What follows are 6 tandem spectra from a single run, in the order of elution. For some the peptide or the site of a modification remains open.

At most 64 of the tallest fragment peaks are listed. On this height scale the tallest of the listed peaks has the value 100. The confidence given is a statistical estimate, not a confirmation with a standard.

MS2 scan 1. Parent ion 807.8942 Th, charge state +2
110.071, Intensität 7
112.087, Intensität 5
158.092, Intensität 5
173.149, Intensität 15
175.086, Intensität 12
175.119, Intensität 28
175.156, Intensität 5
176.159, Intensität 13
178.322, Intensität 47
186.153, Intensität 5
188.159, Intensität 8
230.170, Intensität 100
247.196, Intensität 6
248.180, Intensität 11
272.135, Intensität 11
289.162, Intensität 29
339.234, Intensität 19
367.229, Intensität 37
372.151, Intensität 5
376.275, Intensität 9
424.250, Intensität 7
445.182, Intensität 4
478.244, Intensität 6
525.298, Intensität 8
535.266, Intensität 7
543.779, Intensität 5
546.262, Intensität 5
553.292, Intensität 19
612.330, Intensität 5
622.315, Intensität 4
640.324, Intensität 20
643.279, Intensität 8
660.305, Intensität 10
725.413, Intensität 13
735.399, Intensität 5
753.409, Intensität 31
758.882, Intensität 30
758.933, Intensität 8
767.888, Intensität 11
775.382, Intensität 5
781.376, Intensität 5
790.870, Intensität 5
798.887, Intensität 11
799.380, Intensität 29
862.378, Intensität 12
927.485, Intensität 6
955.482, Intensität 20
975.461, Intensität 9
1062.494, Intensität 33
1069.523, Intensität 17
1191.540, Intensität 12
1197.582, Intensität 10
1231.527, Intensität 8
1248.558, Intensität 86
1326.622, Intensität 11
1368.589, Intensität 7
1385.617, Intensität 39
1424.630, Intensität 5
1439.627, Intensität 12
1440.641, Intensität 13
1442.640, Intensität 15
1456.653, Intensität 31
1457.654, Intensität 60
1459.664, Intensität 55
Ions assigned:
* 110.07 = Imm-H
* 112.09 = Imm-R-NH3
* 158.09 = y1-NH3
* 175.12 = y1
* 230.17 = tag ion
* 272.14 = y2-NH3
* 289.16 = y2
* 339.23 = a1
* 367.23 = b1
* 372.15 = int NQE
* 424.25 = b2
* 445.18 = int W[Oxidation]NQ
* 478.24 = b6^2
* 525.30 = a3
* 535.27 = b7^2
* 546.26 = y4
* 553.29 = b3
* 612.33 = a4
* 622.32 = b4-H2O
* 640.32 = b4
* 643.28 = y5-NH3
* 660.31 = y5
* 725.41 = a5
* 735.40 = b5-H2O
* 753.41 = b5
* 798.89 = precursor-H2O^2
* 799.38 = precursor-NH3^2
* 862.38 = y6
* 927.49 = a6
* 955.48 = b6
* 975.46 = y7
* 1062.49 = y8
* 1069.52 = b7
* 1191.54 = y9
* 1197.58 = b8
* 1231.53 = y10-NH3
* 1248.56 = y10
* 1326.62 = b9
Proposed sequence: [TMT6plex]-HGESLW[Oxidation]NQENR
Confidence in the match: high
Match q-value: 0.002; Organism: Mus musculus; Observed mass: 1613.774 Da

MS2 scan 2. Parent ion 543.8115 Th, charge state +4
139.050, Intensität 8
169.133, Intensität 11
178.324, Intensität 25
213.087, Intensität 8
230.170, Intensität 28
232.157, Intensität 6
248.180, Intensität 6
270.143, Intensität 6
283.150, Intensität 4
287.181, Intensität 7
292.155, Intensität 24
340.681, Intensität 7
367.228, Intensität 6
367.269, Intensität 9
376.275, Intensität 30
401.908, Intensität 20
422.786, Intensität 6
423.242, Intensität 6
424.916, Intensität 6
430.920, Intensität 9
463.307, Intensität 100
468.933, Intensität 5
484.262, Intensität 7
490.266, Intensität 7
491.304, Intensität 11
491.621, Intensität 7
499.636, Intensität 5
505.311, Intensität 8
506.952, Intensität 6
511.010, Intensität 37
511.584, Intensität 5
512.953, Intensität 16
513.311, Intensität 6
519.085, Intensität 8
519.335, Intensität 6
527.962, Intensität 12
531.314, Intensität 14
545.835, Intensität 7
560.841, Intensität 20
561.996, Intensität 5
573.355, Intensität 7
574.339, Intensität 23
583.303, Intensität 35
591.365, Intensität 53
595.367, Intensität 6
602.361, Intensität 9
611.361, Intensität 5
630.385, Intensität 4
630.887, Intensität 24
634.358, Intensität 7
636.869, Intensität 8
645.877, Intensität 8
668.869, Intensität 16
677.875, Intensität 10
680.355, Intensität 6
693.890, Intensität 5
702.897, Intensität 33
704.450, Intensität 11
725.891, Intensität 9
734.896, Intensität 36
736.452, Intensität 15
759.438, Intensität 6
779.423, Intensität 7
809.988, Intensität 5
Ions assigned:
* 230.17 = tag ion
* 232.16 = y2^2
* 287.18 = y3-H2O^2
* 376.28 = y1
* 422.79 = b3^2
* 423.24 = b6^3
* 463.31 = y2
* 490.27 = b8^3
* 527.96 = b9^3
* 560.84 = b5^2
* 573.36 = y3-H2O
* 574.34 = y3-NH3
* 591.37 = y3
* 634.36 = b6^2
* 668.87 = b7-H2O^2
* 677.88 = b7^2
* 704.45 = y4
* 725.89 = b8-H2O^2
* 734.90 = b8^2
Proposed sequence: K[TMT6plex]K[TMT6plex]EFEM[Oxidation]SNLQSK[TMT6plex]
Confidence in the match: low
Not ruled out: [TMT6plex]-KK[TMT6plex]EFEM[Oxidation]SNLQSK[TMT6plex] - low
Same sequence; the site is what is uncertain.
Observed mass: 2171.217 Da

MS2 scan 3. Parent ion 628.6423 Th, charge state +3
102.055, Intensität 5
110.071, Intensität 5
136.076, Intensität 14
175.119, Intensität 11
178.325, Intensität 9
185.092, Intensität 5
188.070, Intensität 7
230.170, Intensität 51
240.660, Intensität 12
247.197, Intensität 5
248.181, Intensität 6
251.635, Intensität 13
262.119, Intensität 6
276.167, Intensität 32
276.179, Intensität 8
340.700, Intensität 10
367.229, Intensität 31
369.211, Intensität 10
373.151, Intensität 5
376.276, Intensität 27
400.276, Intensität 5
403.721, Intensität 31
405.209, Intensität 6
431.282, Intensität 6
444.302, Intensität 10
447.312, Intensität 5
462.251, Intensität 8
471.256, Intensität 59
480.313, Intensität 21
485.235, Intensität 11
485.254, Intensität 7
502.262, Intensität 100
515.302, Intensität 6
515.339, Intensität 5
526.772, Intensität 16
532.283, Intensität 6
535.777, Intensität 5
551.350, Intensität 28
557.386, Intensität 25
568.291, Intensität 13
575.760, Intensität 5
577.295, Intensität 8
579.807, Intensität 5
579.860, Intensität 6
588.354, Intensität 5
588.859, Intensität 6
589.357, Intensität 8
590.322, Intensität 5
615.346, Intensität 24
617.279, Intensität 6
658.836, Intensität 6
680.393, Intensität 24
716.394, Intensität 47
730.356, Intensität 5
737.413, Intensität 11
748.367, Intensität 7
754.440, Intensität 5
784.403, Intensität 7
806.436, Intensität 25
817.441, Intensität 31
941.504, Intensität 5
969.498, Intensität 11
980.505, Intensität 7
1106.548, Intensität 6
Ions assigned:
* 102.06 = Imm-E
* 110.07 = Imm-H
* 136.08 = Imm-Y
* 175.12 = y1
* 230.17 = tag ion
* 240.66 = b2^2
* 251.64 = y4^2
* 276.17 = y2
* 276.18 = b3^2
* 340.70 = b4^2
* 367.23 = b1
* 369.21 = b5^2
* 403.72 = b6-H3PO4^2
* 405.21 = y3
* 480.31 = b2
* 485.24 = y4-NH3
* 485.25 = b7-H3PO4^2
* 502.26 = y4
* 535.78 = b8-H3PO4^2
* 551.35 = b3
* 575.76 = b8-H2O^2
* 615.35 = y5
* 680.39 = b4
* 716.39 = y6
* 737.41 = b5
* 806.44 = b6-H3PO4
* 817.44 = y7
* 969.50 = b7-H3PO4
* 980.51 = y8
* 1106.55 = y10-H3PO4
Proposed sequence: [TMT6plex]-HLAQ[Deamidated]GS[Phospho]YTTLPETR
Confidence in the match: high
Organism: Mus musculus; Observed mass: 1882.905 Da

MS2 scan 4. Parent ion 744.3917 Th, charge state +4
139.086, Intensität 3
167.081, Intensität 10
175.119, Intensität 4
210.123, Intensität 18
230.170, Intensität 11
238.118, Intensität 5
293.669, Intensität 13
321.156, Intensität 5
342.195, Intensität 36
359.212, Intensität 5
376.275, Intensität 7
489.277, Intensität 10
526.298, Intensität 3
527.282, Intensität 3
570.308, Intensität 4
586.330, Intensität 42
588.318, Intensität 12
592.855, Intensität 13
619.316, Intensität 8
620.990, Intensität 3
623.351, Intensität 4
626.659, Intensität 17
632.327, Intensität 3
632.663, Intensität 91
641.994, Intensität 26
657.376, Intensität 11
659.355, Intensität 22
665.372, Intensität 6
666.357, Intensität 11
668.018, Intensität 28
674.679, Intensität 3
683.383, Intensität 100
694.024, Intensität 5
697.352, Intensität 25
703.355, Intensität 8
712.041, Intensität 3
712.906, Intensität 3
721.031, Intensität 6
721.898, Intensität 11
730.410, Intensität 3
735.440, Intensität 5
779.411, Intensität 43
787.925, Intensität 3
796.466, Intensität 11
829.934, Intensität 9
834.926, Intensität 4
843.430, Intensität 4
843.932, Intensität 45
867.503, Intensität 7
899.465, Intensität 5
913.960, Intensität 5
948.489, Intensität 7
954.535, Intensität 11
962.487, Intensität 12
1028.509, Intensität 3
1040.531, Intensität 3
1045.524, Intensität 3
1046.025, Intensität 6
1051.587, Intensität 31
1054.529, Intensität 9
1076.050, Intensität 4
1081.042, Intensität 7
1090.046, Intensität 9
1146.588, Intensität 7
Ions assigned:
* 139.09 = int S[Dehydrated]P-CO
* 167.08 = int S[Dehydrated]P
* 175.12 = y1
* 230.17 = tag ion
* 238.12 = int AS[Dehydrated]P
* 293.67 = y6^2
* 342.20 = y7^2
* 359.21 = b1
* 489.28 = y5
* 526.30 = y11^2
* 570.31 = b4-H2O
* 586.33 = y6
* 588.32 = b4
* 592.86 = b8^2
* 657.38 = b9^2
* 659.36 = b5
* 665.37 = y7-H2O
* 666.36 = y7-NH3
* 683.38 = y7
* 721.90 = b10^2
* 779.41 = b11^2
* 796.47 = y8
* 834.93 = b12-H2O^2
* 843.93 = b12^2
* 867.50 = y9
* 899.47 = int PAK[TMT6plex]EED
* 913.96 = b14^2
* 954.54 = y10
* 962.49 = b15^2
* 1045.52 = b17-H2O^2
* 1046.03 = b17-NH3^2
* 1051.59 = y11
* 1054.53 = b17^2
* 1081.04 = b18-H2O^2
* 1090.05 = b18^2
* 1146.59 = b19^2
Proposed sequence: [TMT6plex]-EAGTAPAK[TMT6plex]EEDEAS[Dehydrated]PPSALPPGLGSR
Confidence in the match: moderate
Not ruled out: [TMT6plex]-EAGTAPAK[TMT6plex]EEDE[Dehydrated]ASPPSALPPGLGSR - very low
Same sequence; the site is what is uncertain.
Organism: Mus musculus; Observed mass: 2973.538 Da

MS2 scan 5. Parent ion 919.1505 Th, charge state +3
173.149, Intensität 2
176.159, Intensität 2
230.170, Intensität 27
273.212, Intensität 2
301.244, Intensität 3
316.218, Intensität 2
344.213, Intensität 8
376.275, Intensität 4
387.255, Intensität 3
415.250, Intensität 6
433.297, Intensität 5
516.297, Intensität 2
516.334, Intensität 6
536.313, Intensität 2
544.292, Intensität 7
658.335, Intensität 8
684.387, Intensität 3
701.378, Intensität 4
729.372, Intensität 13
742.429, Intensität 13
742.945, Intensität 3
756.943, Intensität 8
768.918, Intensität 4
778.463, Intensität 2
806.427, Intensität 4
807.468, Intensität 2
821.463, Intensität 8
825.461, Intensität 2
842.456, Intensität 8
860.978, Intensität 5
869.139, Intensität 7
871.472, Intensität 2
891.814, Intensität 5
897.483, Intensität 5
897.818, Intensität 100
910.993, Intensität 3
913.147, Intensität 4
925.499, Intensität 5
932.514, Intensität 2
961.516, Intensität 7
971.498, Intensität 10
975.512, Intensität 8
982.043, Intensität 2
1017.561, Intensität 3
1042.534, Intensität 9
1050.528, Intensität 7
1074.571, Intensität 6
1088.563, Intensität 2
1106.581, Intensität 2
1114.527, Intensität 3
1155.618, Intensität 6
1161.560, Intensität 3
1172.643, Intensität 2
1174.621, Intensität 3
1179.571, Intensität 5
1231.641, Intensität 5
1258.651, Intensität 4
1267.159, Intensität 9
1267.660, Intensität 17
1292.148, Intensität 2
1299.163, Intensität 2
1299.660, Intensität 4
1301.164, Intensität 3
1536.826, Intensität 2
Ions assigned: no ion series assigned
Proposed sequence: none found
Observed mass: 2754.430 Da

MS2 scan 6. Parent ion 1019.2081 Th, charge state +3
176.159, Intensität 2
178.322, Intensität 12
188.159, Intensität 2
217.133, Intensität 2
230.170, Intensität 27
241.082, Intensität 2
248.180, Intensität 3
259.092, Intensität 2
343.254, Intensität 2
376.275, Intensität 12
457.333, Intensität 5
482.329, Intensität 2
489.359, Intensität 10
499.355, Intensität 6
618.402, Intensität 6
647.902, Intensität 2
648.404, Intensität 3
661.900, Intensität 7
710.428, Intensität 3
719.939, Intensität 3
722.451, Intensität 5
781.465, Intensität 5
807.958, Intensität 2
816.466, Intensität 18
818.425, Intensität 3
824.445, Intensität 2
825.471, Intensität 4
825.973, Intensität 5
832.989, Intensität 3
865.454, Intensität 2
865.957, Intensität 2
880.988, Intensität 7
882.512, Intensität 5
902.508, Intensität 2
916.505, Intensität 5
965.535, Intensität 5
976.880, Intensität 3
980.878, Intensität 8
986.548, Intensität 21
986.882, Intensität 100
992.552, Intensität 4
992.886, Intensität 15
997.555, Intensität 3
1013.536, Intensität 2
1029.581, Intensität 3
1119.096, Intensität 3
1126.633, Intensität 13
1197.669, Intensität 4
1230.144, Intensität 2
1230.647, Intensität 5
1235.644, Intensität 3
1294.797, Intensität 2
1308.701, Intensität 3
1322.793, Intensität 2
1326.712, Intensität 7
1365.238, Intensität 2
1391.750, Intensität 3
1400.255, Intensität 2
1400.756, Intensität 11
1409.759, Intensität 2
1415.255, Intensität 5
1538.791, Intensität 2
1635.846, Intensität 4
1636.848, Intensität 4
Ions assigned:
* 230.17 = tag ion
* 343.25 = b1
* 376.28 = y1
* 482.33 = b2-NH3
* 489.36 = y2
* 499.36 = b2
* 661.90 = b9-H3PO4^2
* 710.43 = b10-H3PO4^2
* 722.45 = b5-H3PO4
* 816.47 = b12-H3PO4^2
* 865.45 = b12^2
* 865.96 = b12^2+i
* 880.99 = b13-H3PO4^2
* 916.51 = b14-H3PO4^2
* 965.54 = b8-H3PO4
* 1308.70 = y9-NH3
* 1322.79 = b9-H3PO4
Proposed sequence: [TMT6plex]-LRPGS[Phospho]GGEK[TMT6plex]PPDEAPFTYQLK[TMT6plex] picked at isotope +1
Confidence in the match: high
Organism: Mus musculus; Observed mass: 3054.602 Da (M+1 peak)

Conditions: The sample was sourced from Mus musculus. Sample conditions: strain: C57BL/6J; material: quadriceps muscle; extract: TiO2 phosphopeptide enrichment (acetyl-lysine flow-through); sex: female; mixed groups: young, aged, aged + Corylin, pooled reference. Proteins were subjected to digestion with trypsin. Run on Orbitrap Fusion Lumos.